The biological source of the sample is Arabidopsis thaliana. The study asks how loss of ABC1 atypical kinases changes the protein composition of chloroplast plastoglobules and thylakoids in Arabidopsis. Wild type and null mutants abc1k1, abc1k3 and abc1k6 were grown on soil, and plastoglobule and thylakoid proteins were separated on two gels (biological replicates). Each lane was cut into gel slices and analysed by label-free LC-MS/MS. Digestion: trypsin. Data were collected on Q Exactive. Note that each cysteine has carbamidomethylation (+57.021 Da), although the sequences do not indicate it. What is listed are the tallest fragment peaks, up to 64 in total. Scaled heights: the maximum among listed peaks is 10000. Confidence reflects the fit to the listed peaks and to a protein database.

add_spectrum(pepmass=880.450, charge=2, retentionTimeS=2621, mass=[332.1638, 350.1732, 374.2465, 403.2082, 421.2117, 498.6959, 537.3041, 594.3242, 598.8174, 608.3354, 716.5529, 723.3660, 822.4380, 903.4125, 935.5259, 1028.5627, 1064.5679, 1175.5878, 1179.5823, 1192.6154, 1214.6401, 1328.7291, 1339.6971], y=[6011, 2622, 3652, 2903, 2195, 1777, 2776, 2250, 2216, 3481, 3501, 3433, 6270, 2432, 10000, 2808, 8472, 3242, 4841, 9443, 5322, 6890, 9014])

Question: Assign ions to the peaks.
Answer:
| m/z | ion |
|---|---|
| 374.2465 | y4 |
| 537.3041 | y5 |
| 608.3354 | y6 |
| 723.3660 | y7 |
| 822.4380 | y8 |
| 935.5259 | y9 |
| 1064.5679 | y10 |
| 1192.6154 | y11 |
| 1339.6971 | y12 |
| 350.1732 | b3 |
| 421.2117 | b4 |
| 403.2082 | y8-NH3^2 |
| 1175.5878 | y11-NH3 |
| 332.1638 | b3-H2O |

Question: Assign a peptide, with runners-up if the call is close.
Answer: FTTAFQEIVDAYGVAK
Match probability: 0.99

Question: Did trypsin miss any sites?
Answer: No.